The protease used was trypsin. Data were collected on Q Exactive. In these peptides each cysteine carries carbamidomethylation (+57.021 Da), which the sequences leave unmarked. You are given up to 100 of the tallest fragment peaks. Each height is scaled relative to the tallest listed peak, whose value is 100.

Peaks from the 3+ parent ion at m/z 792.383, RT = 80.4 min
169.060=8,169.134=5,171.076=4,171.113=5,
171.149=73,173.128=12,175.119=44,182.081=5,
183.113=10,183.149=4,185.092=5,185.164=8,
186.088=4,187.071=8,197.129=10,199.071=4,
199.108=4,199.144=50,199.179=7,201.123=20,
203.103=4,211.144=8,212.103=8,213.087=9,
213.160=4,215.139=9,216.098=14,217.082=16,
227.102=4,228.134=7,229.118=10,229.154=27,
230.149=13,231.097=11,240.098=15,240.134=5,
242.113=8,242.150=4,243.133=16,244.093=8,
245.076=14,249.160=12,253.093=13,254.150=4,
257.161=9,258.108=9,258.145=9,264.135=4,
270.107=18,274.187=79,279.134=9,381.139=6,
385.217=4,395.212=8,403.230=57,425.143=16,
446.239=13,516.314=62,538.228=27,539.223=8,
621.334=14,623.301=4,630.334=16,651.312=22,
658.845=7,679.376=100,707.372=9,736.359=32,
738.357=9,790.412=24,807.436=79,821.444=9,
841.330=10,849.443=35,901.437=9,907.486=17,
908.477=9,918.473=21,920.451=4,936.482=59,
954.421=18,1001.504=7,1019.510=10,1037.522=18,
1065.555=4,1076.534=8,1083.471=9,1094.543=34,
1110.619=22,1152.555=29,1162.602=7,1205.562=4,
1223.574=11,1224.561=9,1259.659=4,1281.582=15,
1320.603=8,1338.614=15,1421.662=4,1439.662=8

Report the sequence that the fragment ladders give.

Neutral mass 2374.127 Da (precursor m/z 792.383, 3+).

y-ion ladder, read starting at the C-terminus, from H2O plus a proton (19.018):
y1 175.119: +156.101 = R
y2 274.187: +99.068 = V
y3 403.230: +129.043 = E
y4 516.314: +113.084 = L/I
y5 679.376: +163.062 = Y
y6 807.436: +128.060 = Q
y? 1094.543: +287.107 = maybe T + W; order not shown
y? 1223.574: +129.031 = E
Whole peptide (MH+) minus the last y ion: 1151.56 = an unassigned stretch

b series, read from the N-terminus, starting from a proton (1.007):
b2 199.144: +198.137 = perhaps V + V
b? 621.334: +422.190 = an unassigned stretch
b? 736.359: +115.025 = D
b? 849.443: +113.084 = L/I
b? 936.482: +87.039 = S
b? 1037.522: +101.040 = T
b? 1152.555: +115.033 = D
b? 1281.582: +129.027 = E
b? 1338.614: +57.032 = G
b? 1439.662: +101.048 = T

Joining the ladders at b 1439.662 and y 807.436: 129.04 = E

Result: <198.137><422.190>DLSTDEGTEQYLEVR, incomplete where a mass is shown. Leu and Ile weigh the same, so both are written L.

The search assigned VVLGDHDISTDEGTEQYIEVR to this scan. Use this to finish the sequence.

VV accounts for the 198.137 gap (calc. 198.137).
LGDH accounts for the 422.190 gap (calc. 422.191).
Its calculated mass is 2374.129 Da, and the precursor gives 2374.127.

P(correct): 99%
Annotated peaks:
679.376: y5
807.436: y6
274.187: y2
171.149: a2
516.314: y4
936.482: b9
403.230: y3
199.144: b2
175.119: y1
849.443: b8
1094.543: y9
736.359: b7
1152.555: b11
790.412: y6-NH3
918.473: b9-H2O
201.123: IS internal
1037.522: b10
217.082: TD internal
243.133: IE internal
425.143: GDHD internal
240.098: EQ-H2O internal
1338.614: b13
1281.582: b12
621.334: b6
245.076: DE internal
253.093: DH internal
173.128: IS-CO internal
231.097: TE internal
1223.574: y10
229.118: DI internal
183.113: IS-H2O internal
1019.510: b10-H2O
821.444: a8
215.139: IE-CO internal
908.477: a9
257.161: y2-NH3
258.108: EQ internal
213.087: TE-H2O internal
395.212: y6-H2O²⁺
185.164: VL-CO internal
187.071: EG internal
169.060: EG-H2O internal
1076.534: y9-H2O
1320.603: b13-H2O
1439.662: b14
171.113: LG internal
1421.662: b14-H2O
203.103: TE-CO internal
199.071: TD-H2O internal
385.217: y3-H2O
213.160: VL internal